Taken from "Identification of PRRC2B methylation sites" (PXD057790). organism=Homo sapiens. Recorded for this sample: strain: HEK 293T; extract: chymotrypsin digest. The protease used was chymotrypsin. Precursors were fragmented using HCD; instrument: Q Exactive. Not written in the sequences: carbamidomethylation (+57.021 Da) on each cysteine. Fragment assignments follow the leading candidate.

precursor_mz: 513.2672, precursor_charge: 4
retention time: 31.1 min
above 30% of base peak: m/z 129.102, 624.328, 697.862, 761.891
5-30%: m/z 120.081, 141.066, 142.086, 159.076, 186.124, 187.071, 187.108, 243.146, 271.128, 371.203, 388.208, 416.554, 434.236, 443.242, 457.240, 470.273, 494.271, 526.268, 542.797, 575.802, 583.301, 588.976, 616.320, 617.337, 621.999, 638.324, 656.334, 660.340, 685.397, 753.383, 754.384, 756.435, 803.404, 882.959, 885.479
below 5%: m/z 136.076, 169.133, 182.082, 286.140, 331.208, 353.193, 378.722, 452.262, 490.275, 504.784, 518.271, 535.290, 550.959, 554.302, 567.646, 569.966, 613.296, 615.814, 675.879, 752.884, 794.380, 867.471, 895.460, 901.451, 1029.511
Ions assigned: 182.082: y1 +Y | 494.271: y4 +VGR | 794.380: y7 +GQD | 526.268: y9^2 +TR | 575.802: y10^2 +V | 624.328: y11^2 +P | 416.554: y11^3 | 697.862: y12^2 +F | 761.891: y13^2 +Q | 550.959: y14^3 +K | 569.966: y15^3 +G | 882.959: y16^2 +G | 588.976: y16^3 | 621.999: y17^3 +V | 660.340: y18^3 +D | 187.071: b2 +AD | 286.140: b3 +V | 656.334: b7 | 803.404: b8 +F | 615.814: y11-NH3^2 | 752.884: y13-H2O^2 | 753.383: y13-NH3^2 | 638.324: b7-H2O | 159.076: a2 | 186.124: internal-GK | 243.146: internal-GGK | 371.203: internal-GGKQ | 120.081: immonium F | 136.076: immonium Y
Ranking:
- ADVGGKQFPVTRGQDVGRY, probability 99%
Molecular formula: C89H140N28O28 | Monoisotopic mass: 2049.0392 Da | Matched intensity: 62% | Backbone bonds with an ion: 13 of 18 | Source protein: Translocon-associated protein subunit delta (SSR4, P51571) | Protein's organism: Homo sapiens | Order taken from the database: T11-R12, G13-D15, V16-R18